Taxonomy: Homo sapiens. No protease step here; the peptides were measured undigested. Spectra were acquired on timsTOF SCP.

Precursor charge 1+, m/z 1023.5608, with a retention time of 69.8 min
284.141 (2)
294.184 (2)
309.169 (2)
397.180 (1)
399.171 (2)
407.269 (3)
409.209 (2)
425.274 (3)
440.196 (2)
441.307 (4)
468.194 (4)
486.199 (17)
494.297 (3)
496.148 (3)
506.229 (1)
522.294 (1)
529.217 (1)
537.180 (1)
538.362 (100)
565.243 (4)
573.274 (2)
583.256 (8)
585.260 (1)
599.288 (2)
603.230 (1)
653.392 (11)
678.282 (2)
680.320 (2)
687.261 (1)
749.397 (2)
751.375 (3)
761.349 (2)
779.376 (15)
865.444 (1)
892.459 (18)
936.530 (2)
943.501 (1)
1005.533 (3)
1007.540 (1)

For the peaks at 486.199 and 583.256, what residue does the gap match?
The gap equals 97.057 and corresponds to proline (P), which has a residue mass of 97.053.

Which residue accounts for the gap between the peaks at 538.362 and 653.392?
The difference is 115.030, which corresponds to aspartate (D), residue mass 115.027.

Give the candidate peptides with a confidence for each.
SPWDPPVLI (0.99)

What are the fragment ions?
y4 = 441.307 | y5 = 538.362 | y6 = 653.392 | y8 = 936.530 | b4 = 486.199 | b5 = 583.256 | b6 = 680.320 | b7 = 779.376 | b8 = 892.459 | b4-18 = 468.194 | b5-18 = 565.243 | b7-18 = 761.349 | a7 = 751.375 | p-18 = 1005.533 | int(PW) = 284.141 | int(PPV) = 294.184 | int(PWD) = 399.171 | int(PPVL) = 407.269 | int(DPPV) = 409.209

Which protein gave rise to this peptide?
Prolyl endopeptidase-like (PREPL, Q4J6C6), residues 284 to 292.

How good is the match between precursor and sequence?
The calculated m/z comes out at 1023.5510, for an error of +9.6 ppm.

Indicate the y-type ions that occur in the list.
y4, y5, y6 and y8.

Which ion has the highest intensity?
m/z 538.362 is labelled y5, which refers to the last 5 residues (PPVLI), charge 1+.